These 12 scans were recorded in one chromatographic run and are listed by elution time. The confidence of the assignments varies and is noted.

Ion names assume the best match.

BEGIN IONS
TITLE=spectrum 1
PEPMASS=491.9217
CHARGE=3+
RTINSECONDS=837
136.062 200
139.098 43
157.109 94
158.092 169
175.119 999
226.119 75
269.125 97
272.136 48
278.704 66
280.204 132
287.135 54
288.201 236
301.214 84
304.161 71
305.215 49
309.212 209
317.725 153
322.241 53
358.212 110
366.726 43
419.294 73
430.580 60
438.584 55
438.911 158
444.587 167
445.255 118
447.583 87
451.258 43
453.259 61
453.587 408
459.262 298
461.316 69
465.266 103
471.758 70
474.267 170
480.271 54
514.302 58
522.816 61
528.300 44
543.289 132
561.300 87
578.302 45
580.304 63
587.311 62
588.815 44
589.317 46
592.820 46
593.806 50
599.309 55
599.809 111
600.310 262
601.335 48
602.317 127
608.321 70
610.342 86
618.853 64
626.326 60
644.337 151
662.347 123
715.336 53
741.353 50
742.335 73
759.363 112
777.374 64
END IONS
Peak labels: 175.119 is y1+ +R; 304.161 is y2+ +E; 474.267 is y4+ +GL; 561.300 is y5+ +S; 461.316 is b1+ +(tmtpro)-R; 309.212 is b2++ +R; 366.726 is b3++ +D; 157.109 is y1-H2O+; 158.092 is y1-NH3+; 287.135 is y2-NH3+; 543.289 is y5-H2O+; 644.337 is y6-H3PO4+; 759.363 is y7-H3PO4+; 358.212 is b3-NH3++; 480.271 is b6-H3PO4++; 601.335 is b8-H3PO4++; 459.262 is parent-H3PO4+++; 305.215 is tag ion
ID: (tmtpro)-RRDT(ph)SGLER
Confidence: tentative
Could also be: (tmtpro)-RRDTS(ph)GLER, tentative

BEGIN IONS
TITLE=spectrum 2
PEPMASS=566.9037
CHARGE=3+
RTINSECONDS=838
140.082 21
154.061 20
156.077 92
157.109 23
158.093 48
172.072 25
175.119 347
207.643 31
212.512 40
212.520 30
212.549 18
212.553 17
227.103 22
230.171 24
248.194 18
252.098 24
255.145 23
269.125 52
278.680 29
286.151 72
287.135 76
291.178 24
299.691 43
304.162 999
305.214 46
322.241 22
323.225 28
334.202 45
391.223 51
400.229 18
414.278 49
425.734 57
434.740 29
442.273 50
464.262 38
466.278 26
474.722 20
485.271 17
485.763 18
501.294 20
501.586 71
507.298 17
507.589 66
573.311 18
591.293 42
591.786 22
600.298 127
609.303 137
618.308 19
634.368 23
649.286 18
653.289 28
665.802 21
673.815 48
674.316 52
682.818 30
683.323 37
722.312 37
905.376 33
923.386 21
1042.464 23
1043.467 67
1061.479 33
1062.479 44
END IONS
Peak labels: 175.119 is y1+ +R; 304.162 is y2+ +E; 653.289 is y5+ +FSD; 442.273 is b1+ +(tmtpro)-H; 299.691 is b2++ +R; 157.109 is y1-H2O+; 158.093 is y1-NH3+; 286.151 is y2-H2O+; 287.135 is y2-NH3+; 722.312 is y6-H3PO4+; 291.178 is b2-NH3++; 334.202 is b3-H3PO4++; 391.223 is b4-H3PO4++; 474.722 is b5-H3PO4++; 649.286 is b8-H3PO4++; 414.278 is a1+; 305.214 is tag ion
ID: (tmtpro)-HRS(ph)NS(ph)FSDER
Confidence: firm
Could also be: none
Formula: C57[13C]7H102N20[15N]2O28P2; Matched intensity: 54%; Stretches of unproven order: S3-S5, F6-D8

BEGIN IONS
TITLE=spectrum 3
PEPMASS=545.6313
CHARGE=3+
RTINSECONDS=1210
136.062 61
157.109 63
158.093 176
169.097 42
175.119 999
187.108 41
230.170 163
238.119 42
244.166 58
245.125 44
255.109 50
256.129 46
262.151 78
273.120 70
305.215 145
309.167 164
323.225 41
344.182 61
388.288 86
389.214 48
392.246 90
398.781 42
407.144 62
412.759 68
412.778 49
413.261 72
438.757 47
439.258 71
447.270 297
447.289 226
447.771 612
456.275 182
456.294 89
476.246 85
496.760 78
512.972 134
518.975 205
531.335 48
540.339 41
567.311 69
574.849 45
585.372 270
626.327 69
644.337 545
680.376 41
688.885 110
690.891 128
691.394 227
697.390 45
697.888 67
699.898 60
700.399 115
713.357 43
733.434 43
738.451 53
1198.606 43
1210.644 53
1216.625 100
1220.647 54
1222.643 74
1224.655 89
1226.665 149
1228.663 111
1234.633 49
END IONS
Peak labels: 175.119 is y1+ +R; 389.214 is y3+ +VD; 476.246 is y4+ +S; 644.337 is y6+ +PA; 392.246 is b1+ +(tmtpro)-S; 412.778 is b2++ +K(tmtpro); 157.109 is y1-H2O+; 158.093 is y1-NH3+; 273.120 is y2-NH3+; 626.327 is y6-H2O+; 713.357 is y7-H3PO4+; 447.289 is b3-H3PO4++; 531.335 is b5-H3PO4++; 1228.663 is b6-H2O+; 574.849 is b6-H3PO4++; 512.972 is parent-H3PO4+++; 238.119 is internal-PAS-H2O; 256.129 is internal-PAS; 305.215 is tag ion
ID: (tmtpro)-SK(tmtpro)S(ph)PASVDR
Confidence: firm
Could also be: none
Formula: C54[13C]14H118N15[15N]4O24P; Matched intensity: 40%; Stretches of unproven order: P4-A5, V7-D8

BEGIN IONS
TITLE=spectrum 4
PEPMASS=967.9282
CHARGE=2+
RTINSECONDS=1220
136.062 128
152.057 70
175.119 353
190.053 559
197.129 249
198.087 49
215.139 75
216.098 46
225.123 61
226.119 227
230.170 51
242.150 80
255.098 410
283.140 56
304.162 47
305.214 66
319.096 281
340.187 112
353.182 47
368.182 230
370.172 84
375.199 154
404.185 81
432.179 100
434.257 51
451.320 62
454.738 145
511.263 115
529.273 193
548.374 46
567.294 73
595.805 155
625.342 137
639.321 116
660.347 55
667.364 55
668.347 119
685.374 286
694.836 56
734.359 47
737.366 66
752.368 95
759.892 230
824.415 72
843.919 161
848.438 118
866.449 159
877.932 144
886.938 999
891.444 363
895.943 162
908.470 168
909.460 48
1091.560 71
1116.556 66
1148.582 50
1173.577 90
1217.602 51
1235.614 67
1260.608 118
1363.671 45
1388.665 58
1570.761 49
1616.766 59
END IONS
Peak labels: 175.119 is y1+ +R; 304.162 is y2+ +E; 375.199 is y3+ +A; 685.374 is y6+ +PGR; 1616.766 is y15+; 190.053 is b1+ +(ac)-M(ox); 319.096 is b2+ +E; 432.179 is b3+ +I; 667.364 is y6-H2O+; 668.347 is y6-NH3+; 908.470 is y9-H3PO4+; 454.738 is y9-H3PO4++; 567.294 is y11-H3PO4++; 595.805 is y12-H3PO4++; 639.321 is y13-H3PO4++; 759.892 is y15-H3PO4++; 824.415 is y16-H3PO4++; 255.098 is b2-CH4SO+; 368.182 is b3-CH4SO+; 404.185 is a3+; 283.140 is internal-GPQ; 370.172 is internal-QSGP; 511.263 is internal-PGRAE
ID: (ac)-M(ox)EIQSGPQPGS(ph)PGRAER
Confidence: firm
Could also be: none
Formula: C75H124N25O31PS; Matched intensity: 45%; Stretches of unproven order: Q4-S11, P12-R14

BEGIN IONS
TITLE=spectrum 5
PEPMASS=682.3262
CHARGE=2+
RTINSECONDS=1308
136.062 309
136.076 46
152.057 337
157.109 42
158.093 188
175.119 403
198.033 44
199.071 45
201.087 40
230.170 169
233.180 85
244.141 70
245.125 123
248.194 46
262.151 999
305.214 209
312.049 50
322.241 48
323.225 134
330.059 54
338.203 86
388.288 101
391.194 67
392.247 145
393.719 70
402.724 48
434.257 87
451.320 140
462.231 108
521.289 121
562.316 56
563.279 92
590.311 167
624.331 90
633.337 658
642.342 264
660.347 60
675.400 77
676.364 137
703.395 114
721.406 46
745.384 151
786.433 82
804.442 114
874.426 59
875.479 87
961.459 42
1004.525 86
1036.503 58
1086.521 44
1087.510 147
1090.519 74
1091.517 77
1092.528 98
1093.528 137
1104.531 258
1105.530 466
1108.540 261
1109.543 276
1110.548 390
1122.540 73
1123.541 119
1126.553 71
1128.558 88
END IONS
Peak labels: 175.119 is y1+ +R; 262.151 is y2+ +S; 391.194 is y3+ +E; 462.231 is y4+ +A; 563.279 is y5+ +T; 676.364 is y6+ +L; 392.247 is b1+ +(tmtpro)-S; 521.289 is b2+ +E; 157.109 is y1-H2O+; 158.093 is y1-NH3+; 244.141 is y2-H2O+; 245.125 is y2-NH3+; 745.384 is y7-H3PO4+; 874.426 is y8-H3PO4+; 590.311 is b3-H3PO4+; 703.395 is b4-H3PO4+; 804.442 is b5-H3PO4+; 875.479 is b6-H3PO4+; 1004.525 is b7-H3PO4+; 633.337 is parent-H3PO4++; 201.087 is internal-AE; 305.214 is tag ion
ID: (tmtpro)-SES(ph)LTAESR
Confidence: firm
Could also be: none
Formula: C46[13C]7H92N13[15N]2O24P; Matched intensity: 44%; Stretches of unproven order: none

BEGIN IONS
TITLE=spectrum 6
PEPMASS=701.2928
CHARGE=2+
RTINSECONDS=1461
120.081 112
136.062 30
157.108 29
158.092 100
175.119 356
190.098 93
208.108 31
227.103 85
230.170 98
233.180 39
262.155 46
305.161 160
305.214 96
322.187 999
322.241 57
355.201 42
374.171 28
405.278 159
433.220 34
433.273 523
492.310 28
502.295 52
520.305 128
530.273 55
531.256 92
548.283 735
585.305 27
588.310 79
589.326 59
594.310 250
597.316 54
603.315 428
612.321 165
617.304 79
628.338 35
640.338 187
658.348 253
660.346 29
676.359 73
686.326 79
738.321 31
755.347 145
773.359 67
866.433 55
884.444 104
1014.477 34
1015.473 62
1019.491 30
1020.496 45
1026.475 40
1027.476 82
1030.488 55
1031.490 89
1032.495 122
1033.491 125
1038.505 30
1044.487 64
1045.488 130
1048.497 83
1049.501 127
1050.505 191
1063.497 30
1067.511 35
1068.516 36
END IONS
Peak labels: 175.119 is y1+ +R; 322.187 is y2+ +F; 548.283 is y4+ +PE; 433.273 is b1+ +(tmtpro)-Q; 520.305 is b2+ +S; 157.108 is y1-H2O+; 158.092 is y1-NH3+; 305.161 is y2-NH3+; 433.220 is y3-H2O+; 530.273 is y4-H2O+; 531.256 is y4-NH3+; 617.304 is y5-H3PO4+; 502.295 is b2-H2O+; 589.326 is b3-H3PO4+; 405.278 is a1+; 492.310 is a2+; 227.103 is internal-PE; 374.171 is internal-PEF; 120.081 is immonium F; 305.214 is tag ion
ID: (tmtpro)-QSS(ph)S(ph)PEFR
Confidence: good
Could also be: none
Formula: C47[13C]7H87N13[15N]2O24P2; Matched intensity: 50%; Stretches of unproven order: P5-E6

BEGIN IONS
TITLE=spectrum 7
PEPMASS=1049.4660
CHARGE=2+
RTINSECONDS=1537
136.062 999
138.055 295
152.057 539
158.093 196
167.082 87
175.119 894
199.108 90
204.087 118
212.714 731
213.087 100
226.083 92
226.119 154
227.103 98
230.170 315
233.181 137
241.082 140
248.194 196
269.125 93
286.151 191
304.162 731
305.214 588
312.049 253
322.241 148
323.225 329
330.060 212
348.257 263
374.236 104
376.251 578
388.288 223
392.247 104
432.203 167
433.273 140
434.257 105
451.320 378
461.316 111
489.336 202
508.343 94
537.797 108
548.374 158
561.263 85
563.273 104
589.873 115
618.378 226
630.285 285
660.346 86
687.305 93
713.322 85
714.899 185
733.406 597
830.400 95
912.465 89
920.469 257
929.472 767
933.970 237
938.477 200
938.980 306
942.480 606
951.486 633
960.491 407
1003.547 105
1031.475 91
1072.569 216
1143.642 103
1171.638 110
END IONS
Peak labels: 175.119 is y1+ +R; 304.162 is y2+ +E; 561.263 is y4+ +QE; 376.251 is b1+ +(tmtpro)-A; 489.336 is b2+ +L; 618.378 is b3+ +E; 733.406 is b4+ +D; 1003.547 is b6+ +RN; 158.093 is y1-NH3+; 286.151 is y2-H2O+; 630.285 is y5-H3PO4+; 830.400 is y7-H3PO4+; 1072.569 is b7-H3PO4+; 1171.638 is b8-H3PO4+; 348.257 is a1+; 305.214 is tag ion
ID: (tmtpro)-ALEDRNS(ph)VTS(ph)QEER
Confidence: good
Could also be: none
Formula: C72[13C]7H135N23[15N]2O37P2; Matched intensity: 32%; Stretches of unproven order: R5-N6, S7-S10, Q11-E12

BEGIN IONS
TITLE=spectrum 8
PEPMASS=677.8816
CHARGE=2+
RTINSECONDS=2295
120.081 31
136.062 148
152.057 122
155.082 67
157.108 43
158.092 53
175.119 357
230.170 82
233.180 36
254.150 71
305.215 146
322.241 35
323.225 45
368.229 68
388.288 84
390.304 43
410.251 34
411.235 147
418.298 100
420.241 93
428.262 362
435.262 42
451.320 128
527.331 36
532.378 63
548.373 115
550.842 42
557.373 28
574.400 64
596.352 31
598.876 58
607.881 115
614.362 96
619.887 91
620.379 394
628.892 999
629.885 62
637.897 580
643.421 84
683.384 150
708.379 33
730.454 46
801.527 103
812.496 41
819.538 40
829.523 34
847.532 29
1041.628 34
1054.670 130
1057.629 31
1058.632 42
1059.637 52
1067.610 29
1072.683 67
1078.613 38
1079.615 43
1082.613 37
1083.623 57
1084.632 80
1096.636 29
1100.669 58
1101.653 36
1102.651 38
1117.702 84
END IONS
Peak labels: 175.119 is y1+ +R; 428.262 is y4+ +PGV; 527.331 is y5+ +V; 614.362 is y6+ +S; 418.298 is b1+ +(tmtpro)-L; 574.400 is b2+ +R; 157.108 is y1-H2O+; 158.092 is y1-NH3+; 410.251 is y4-H2O+; 411.235 is y4-NH3+; 596.352 is y6-H2O+; 683.384 is y7-H3PO4+; 557.373 is b2-NH3+; 643.421 is b3-H3PO4+; 730.454 is b4-H3PO4+; 829.523 is b5-H3PO4+; 390.304 is a1+; 628.892 is parent-H3PO4++; 155.082 is internal-PG; 254.150 is internal-VPG; 305.215 is tag ion
ID: (tmtpro)-LRS(ph)SVPGVR
Confidence: good
Could also be: (tmtpro)-LRSS(ph)VPGVR, speculative
Formula: C49[13C]7H101N16[15N]2O18P; Matched intensity: 46%; Stretches of unproven order: P6-V8

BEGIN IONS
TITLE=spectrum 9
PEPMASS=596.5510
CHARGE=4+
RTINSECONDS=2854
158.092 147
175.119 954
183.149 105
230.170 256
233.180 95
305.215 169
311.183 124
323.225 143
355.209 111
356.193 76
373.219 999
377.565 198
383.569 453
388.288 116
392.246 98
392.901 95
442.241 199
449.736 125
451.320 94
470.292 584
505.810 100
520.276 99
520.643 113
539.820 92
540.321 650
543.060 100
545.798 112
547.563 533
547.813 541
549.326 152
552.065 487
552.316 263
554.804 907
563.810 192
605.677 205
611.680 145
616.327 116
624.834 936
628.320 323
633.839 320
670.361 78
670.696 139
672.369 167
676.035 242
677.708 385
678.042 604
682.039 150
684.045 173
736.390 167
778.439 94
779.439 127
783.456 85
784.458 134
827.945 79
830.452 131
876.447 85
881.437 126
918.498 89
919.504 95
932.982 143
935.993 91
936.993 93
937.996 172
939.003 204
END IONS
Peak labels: 175.119 is y1+ +R; 373.219 is y3+ +PT; 392.246 is b1+ +(tmtpro)-S; 470.292 is b3++ +K(tmtpro)D; 505.810 is b4++ +A; 158.092 is y1-NH3+; 355.209 is y3-H2O+; 356.193 is y3-NH3+; 442.241 is y4-H3PO4+; 628.320 is y5-H3PO4+; 449.736 is y7-H3PO4++; 554.804 is y9-H3PO4++; 540.321 is b5-H3PO4++; 305.215 is tag ion
ID: (tmtpro)-SK(tmtpro)DAS(ph)PINRWS(ph)PTR
Confidence: firm
Could also be: none
Formula: C85[13C]14H163N25[15N]4O34P2; Matched intensity: 35%; Stretches of unproven order: K2-D3, S5-S11, P12-T13

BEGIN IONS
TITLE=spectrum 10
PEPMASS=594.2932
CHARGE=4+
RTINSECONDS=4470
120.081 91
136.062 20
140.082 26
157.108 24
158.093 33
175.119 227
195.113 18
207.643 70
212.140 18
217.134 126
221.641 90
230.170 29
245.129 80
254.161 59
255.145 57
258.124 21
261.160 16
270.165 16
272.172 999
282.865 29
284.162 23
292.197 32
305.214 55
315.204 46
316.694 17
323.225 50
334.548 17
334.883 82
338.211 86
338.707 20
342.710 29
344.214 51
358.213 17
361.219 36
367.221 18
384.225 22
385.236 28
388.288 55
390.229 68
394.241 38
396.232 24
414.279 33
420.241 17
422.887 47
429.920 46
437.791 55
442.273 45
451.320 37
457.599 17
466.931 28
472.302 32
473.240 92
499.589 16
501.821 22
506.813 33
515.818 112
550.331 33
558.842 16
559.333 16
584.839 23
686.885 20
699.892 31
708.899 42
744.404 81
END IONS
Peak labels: 175.119 is y1+ +R; 272.172 is y2+ +P; 744.404 is y6+; 442.273 is b1+ +(tmtpro)-H; 221.641 is b1++; 437.791 is b2++ +K(tmtpro); 292.197 is b2+++; 157.108 is y1-H2O+; 158.093 is y1-NH3+; 254.161 is y2-H2O+; 255.145 is y2-NH3+; 472.302 is b3-H3PO4++; 515.818 is b4-H3PO4++; 559.333 is b5-H3PO4++; 414.279 is a1+; 217.134 is internal-PF-CO; 245.129 is internal-PF; 261.160 is internal-FI; 358.213 is internal-PFI; 473.240 is internal-PFID; 120.081 is immonium F; 305.214 is tag ion
ID: (tmtpro)-HK(tmtpro)S(ph)SSSFT(ph)PFIDPR
Confidence: fair
Could also be: (tmtpro)-HK(tmtpro)SS(ph)SSFT(ph)PFIDPR, speculative; (tmtpro)-HK(tmtpro)S(ph)SSS(ph)FTPFIDPR, speculative

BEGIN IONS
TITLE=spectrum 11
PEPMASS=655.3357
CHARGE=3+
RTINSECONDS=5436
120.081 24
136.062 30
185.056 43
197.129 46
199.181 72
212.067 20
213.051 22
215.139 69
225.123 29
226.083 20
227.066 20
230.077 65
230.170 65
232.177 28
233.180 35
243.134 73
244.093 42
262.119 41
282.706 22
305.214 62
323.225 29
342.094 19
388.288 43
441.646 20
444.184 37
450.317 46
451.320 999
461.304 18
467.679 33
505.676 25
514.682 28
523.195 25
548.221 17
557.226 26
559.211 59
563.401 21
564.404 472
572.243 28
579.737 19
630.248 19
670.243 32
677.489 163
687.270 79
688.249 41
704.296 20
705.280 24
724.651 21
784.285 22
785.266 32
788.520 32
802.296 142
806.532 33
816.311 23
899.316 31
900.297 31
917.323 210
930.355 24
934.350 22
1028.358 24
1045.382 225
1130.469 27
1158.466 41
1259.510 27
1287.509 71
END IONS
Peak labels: 451.320 is y1+ +K(tmtpro); 564.404 is y2+ +L; 282.706 is y2++; 677.489 is y3+ +L; 806.532 is y4+ +E; 1158.466 is b6+; 579.737 is b6++; 1287.509 is b7+ +E; 788.520 is y4-H2O+; 1130.469 is a6+; 1259.510 is a7+; 215.139 is internal-EL-CO; 225.123 is internal-EL-H2O; 243.134 is internal-EL; 305.214 is tag ion
ID: (tmtpro)-M(ox)LS(ph)C(cam)EHELLK(tmtpro)
Confidence: good
Could also be: none
Formula: C69[13C]14H141N16[15N]4O27PS2; Matched intensity: 51%; Stretches of unproven order: M1-H6

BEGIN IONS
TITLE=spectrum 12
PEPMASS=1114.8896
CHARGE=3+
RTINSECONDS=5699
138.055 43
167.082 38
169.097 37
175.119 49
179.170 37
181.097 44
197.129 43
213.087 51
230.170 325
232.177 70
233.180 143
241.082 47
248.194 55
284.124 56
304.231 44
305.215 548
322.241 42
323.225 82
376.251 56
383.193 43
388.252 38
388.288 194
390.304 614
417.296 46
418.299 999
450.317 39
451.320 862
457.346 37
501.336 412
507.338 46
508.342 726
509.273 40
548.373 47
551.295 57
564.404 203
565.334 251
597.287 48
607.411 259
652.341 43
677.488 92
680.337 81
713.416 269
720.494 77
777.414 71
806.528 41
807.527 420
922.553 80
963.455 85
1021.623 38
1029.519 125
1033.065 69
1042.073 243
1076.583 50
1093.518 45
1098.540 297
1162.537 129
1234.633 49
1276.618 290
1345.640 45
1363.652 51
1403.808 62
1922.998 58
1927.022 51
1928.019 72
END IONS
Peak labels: 451.320 is y1+ +K(tmtpro); 508.342 is y2+ +G; 607.411 is y3+ +V; 720.494 is y4+ +L; 807.527 is y5+ +S; 922.553 is y6+ +D; 1021.623 is y7+ +V; 1403.808 is y11+; 1042.073 is y17++; 418.299 is b1+ +(tmtpro)-I; 565.334 is b2+ +M(ox); 777.414 is b4+ +PD; 1093.518 is b7+ +SND; 1033.065 is y17-H2O++; 1076.583 is y18-H3PO4++; 1234.633 is y21-H3PO4++; 501.336 is b2-CH4SO+; 713.416 is b4-CH4SO+; 1029.519 is b7-CH4SO+; 1162.537 is b8-H3PO4+; 390.304 is a1+; 169.097 is internal-PA; 213.087 is internal-PD; 284.124 is internal-EPG; 383.193 is internal-PGEV; 551.295 is internal-PPAER; 597.287 is internal-PGEVVD; 680.337 is internal-PPAERE; 305.215 is tag ion
ID: (tmtpro)-IM(ox)PDSNDS(ph)PPAEREPGEVVDSLVGK(tmtpro)
Confidence: firm
Could also be: none
Formula: C127[13C]14H231N32[15N]4O52PS; Matched intensity: 70%; Stretches of unproven order: P3-D4, S5-D7, P9-E14, P15-V18

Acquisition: Source organism: Mus musculus. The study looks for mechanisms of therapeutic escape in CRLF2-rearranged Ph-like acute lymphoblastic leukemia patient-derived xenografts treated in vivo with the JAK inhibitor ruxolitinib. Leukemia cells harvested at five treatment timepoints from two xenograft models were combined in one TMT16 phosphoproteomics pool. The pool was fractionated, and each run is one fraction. Sample details: run type: fraction series; material: leukemia cells from xenograft; health: CRLF2-rearranged Ph-like B-cell acute lymphoblastic leukemia; treatment: ruxolitinib in vivo; extract: TiO2 phosphopeptide enrichment; mixed channels: ruxolitinib 0, 3, 7, 28, 56 days in two xenograft models; fraction: 6. The enzyme used for digestion was trypsin. Recorded with HCD fragmentation (instrument: Q Exactive HF).